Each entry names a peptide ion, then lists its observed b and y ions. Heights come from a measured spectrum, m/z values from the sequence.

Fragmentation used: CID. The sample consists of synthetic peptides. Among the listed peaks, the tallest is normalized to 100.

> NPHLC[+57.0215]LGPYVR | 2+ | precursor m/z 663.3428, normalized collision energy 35
212.103|1 <b2+>
274.187|1 <y2+>
296.166|1 <y5++>
349.162|1 <b3+>
368.184|1 <b6++>
437.251|1 <y3+>
445.221|1 <b8++>
462.246|1 <b4+>
489.266|1 <y8++>
526.753|1 <b9++>
534.303|1 <y4+>
557.795|100 <y9++>
576.287|1 <b10++>
591.325|2 <y5+>
606.321|2 <y10++>
622.277|1 <b5+>
704.409|1 <y6+>
735.361|1 <b6+>
792.382|1 <b7+>
864.440|7 <y7+>
889.435|1 <b8+>
977.524|4 <y8+>
1052.498|1 <b9+>
1114.583|1 <y9+>
1151.567|1 <b10+>

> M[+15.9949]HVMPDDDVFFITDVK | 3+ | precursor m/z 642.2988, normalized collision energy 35
192.589|1 <b3++>
246.181|9 <y2+>
258.109|1 <b4++>
288.174|1 <y5++>
306.635|1 <b5++>
361.208|28 <y3+>
361.708|28 <y6++>
364.149|2 <b6++>
384.170|1 <b3+>
421.662|2 <b7++>
435.242|33 <y7++>
462.256|30 <y4+>
479.176|10 <b8++>
484.776|5 <y8++>
515.211|22 <b4+>
528.710|100 <b9++>
542.290|4 <y9++>
575.340|46 <y5+>
599.803|5 <y10++>
602.244|81 <b10++>
612.263|6 <b5+>
675.778|56 <b11++>
705.843|7 <y12++>
722.408|64 <y6+>
727.290|3 <b6+>
732.320|46 <b12++>
771.363|1 <y13++>
782.844|41 <b13++>
820.897|2 <y14++>
840.358|14 <b14++>
842.317|5 <b7+>
869.477|77 <y7+>
889.892|35 <b15++>
957.344|21 <b8+>
968.545|3 <y8+>
1056.412|39 <b9+>
1083.572|1 <y9+>
1198.599|1 <y10+>
1203.481|7 <b10+>
1350.549|1 <b11+>

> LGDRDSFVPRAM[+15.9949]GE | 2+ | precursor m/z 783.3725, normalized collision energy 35
286.140|1 <b3+>
352.117|1 <y3+>
396.188|1 <b7++>
423.154|1 <y4+>
442.241|11 <b4+>
445.722|1 <b8++>
494.248|1 <b9++>
505.242|1 <y9++>
557.268|89 <b5+>
572.299|29 <b10++>
579.255|3 <y5+>
607.817|6 <b11++>
640.806|100 <y11++>
644.300|6 <b6+>
676.308|33 <y6+>
681.335|8 <b12++>
698.320|4 <y12++>
709.846|11 <b13++>
726.830|2 <y13++>
775.377|11 <y7+>
791.368|5 <b7+>
890.437|66 <b8+>
922.445|8 <y8+>
987.489|2 <b9+>
1009.477|70 <y9+>
1124.504|10 <y10+>
1143.591|2 <b10+>
1214.628|1 <b11+>
1280.605|1 <y11+>
1418.685|1 <b13+>

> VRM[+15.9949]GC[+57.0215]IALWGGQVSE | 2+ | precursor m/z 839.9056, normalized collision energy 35
235.092|1 <y2+>
256.177|1 <b2+>
334.161|4 <y3+>
403.212|1 <b3+>
459.238|1 <b8++>
460.234|1 <b4+>
462.219|3 <y4+>
519.241|3 <y5+>
552.278|4 <b9++>
576.262|23 <y6+>
580.789|4 <b10++>
609.300|2 <b11++>
620.264|6 <b5+>
673.329|34 <b12++>
722.863|76 <b13++>
733.348|22 <b6+>
762.342|63 <y7+>
766.379|42 <b14++>
790.371|3 <y14++>
804.385|33 <b7+>
875.426|21 <y8+>
917.470|78 <b8+>
946.463|15 <y9+>
1059.547|3 <y10+>
1103.549|100 <b9+>
1160.570|15 <b10+>
1217.592|7 <b11+>
1219.578|1 <y11+>
1276.599|2 <y12+>
1345.650|13 <b12+>
1423.634|6 <y13+>
1444.719|3 <b13+>
1531.751|1 <b14+>

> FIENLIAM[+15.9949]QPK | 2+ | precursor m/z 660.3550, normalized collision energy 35
244.166|7 <y2+>
261.160|10 <b2+>
352.194|1 <y6++>
372.224|15 <y3+>
390.202|7 <b3+>
408.736|1 <y7++>
465.758|1 <y8++>
504.245|8 <b4+>
519.260|30 <y4+>
530.279|13 <y9++>
586.821|3 <y10++>
590.297|100 <y5+>
617.329|47 <b5+>
703.381|88 <y6+>
730.413|33 <b6+>
801.451|8 <b7+>
816.465|13 <y7+>
930.508|25 <y8+>
948.486|14 <b8+>
1059.550|36 <y9+>
1076.544|18 <b9+>
1172.634|1 <y10+>
1173.597|1 <b10+>

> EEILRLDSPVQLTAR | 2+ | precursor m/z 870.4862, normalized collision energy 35
246.156|1 <y2+>
259.092|2 <b2+>
347.204|3 <y3+>
372.177|4 <b3+>
435.240|1 <b7++>
436.253|1 <y8++>
460.288|5 <y4+>
485.261|2 <b4+>
527.282|1 <b9++>
550.309|1 <y10++>
576.817|1 <b10++>
588.346|6 <y5+>
628.359|4 <y11++>
640.846|2 <b11++>
641.362|22 <b5+>
684.902|6 <y12++>
687.415|4 <y6+>
697.388|3 <b12++>
741.444|100 <y13++>
747.912|1 <b13++>
754.446|10 <b6+>
783.430|2 <b14++>
784.468|30 <y7+>
805.965|57 <y14++>
869.473|1 <b7+>
871.500|14 <y8+>
956.505|11 <b8+>
986.527|31 <y9+>
1053.557|1 <b9+>
1099.611|38 <y10+>
1152.626|13 <b10+>
1255.712|1 <y11+>
1280.684|11 <b11+>
1368.796|1 <y12+>
1393.769|6 <b12+>
1494.816|3 <b13+>
1565.853|9 <b14+>

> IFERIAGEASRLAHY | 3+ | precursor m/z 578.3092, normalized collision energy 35
182.081|4 <y1+>
252.134|1 <y4++>
261.160|2 <b2+>
273.655|1 <b4++>
319.140|7 <y2+>
330.185|1 <y5++>
330.197|1 <b5++>
365.716|1 <b6++>
373.701|1 <y6++>
390.177|1 <y3+>
390.202|1 <b3+>
394.227|1 <b7++>
409.219|9 <y7++>
458.748|1 <b8++>
473.741|2 <y8++>
494.267|1 <b9++>
502.251|1 <y9++>
503.261|8 <y4+>
537.770|1 <y10++>
537.783|1 <b10++>
546.303|2 <b4+>
594.312|1 <y11++>
615.833|9 <b11++>
659.362|2 <y5+>
659.388|2 <b5+>
672.363|17 <y12++>
672.375|17 <b12++>
707.894|82 <b13++>
730.425|3 <b6+>
736.884|19 <y13++>
746.394|4 <y6+>
776.423|100 <b14++>
787.446|2 <b7+>
810.418|25 <y14++>
817.432|3 <y7+>
916.489|10 <b8+>
946.474|1 <y8+>
987.526|1 <b9+>
1003.496|1 <y9+>
1074.533|1 <y10+>
1074.558|1 <b10+>
1187.617|1 <y11+>
1414.780|1 <b13+>

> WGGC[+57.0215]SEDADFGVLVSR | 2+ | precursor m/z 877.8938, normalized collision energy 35
262.151|16 <y2+>
301.130|7 <b3+>
361.219|24 <y3+>
461.160|6 <b4+>
474.303|100 <y4+>
482.267|3 <y9++>
539.780|4 <y10++>
548.192|10 <b5+>
573.372|21 <y5+>
604.301|7 <y11++>
630.393|73 <y6+>
677.235|15 <b6+>
756.343|27 <y14++>
777.462|96 <y7+>
792.262|35 <b7+>
863.299|26 <b8+>
892.489|43 <y8+>
963.526|44 <y9+>
978.326|35 <b9+>
1078.553|67 <y10+>
1125.394|16 <b10+>
1182.416|3 <b11+>
1207.595|19 <y11+>
1281.484|30 <b12+>
1294.627|41 <y12+>
1394.568|8 <b13+>
1454.658|6 <y13+>
1493.637|22 <b14+>
1511.679|7 <y14+>
1568.701|2 <y15+>
1580.669|14 <b15+>

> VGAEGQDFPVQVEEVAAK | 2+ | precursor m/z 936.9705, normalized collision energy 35
289.187|2 <y3+>
357.177|3 <b4+>
388.255|3 <y4+>
414.198|1 <b5+>
517.298|3 <y5+>
535.298|1 <y10++>
542.257|6 <b6+>
608.832|1 <y11++>
646.341|10 <y6+>
657.284|12 <b7+>
666.346|1 <y12++>
730.375|1 <y13++>
745.409|9 <y7+>
804.352|17 <b8+>
823.407|3 <y15++>
858.926|4 <y16++>
873.468|11 <y8+>
887.436|3 <y17++>
901.405|2 <b9+>
972.536|4 <y9+>
1000.473|6 <b10+>
1069.589|100 <y10+>
1128.532|4 <b11+>
1216.657|33 <y11+>
1227.600|5 <b12+>
1331.684|23 <y12+>
1356.643|2 <b13+>
1459.743|3 <y13+>
1485.686|2 <b14+>
1516.764|10 <y14+>
1584.754|4 <b15+>
1645.807|1 <y15+>
1655.791|2 <b16+>
1726.828|1 <b17+>

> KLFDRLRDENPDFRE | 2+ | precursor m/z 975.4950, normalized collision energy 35
304.162|3 <y2+>
389.255|11 <b3+>
451.230|57 <y3+>
465.288|1 <b7++>
504.282|3 <b4+>
511.215|1 <y8++>
566.257|3 <y4+>
587.322|10 <b9++>
589.265|2 <y9++>
644.344|2 <b10++>
660.383|6 <b5+>
663.310|7 <y5+>
723.858|20 <y11++>
750.384|3 <b12++>
773.467|6 <b6+>
777.353|17 <y6+>
781.371|9 <y12++>
823.918|3 <b13++>
906.395|44 <y7+>
911.448|100 <y14++>
929.568|11 <b7+>
1021.422|8 <y8+>
1044.595|24 <b8+>
1173.637|3 <b9+>
1177.523|3 <y9+>
1287.680|3 <b10+>
1290.607|1 <y10+>
1384.733|3 <b11+>
1446.708|5 <y11+>
1499.760|15 <b12+>
1561.735|1 <y12+>
1646.828|1 <b13+>
1708.804|1 <y13+>
1802.930|1 <b14+>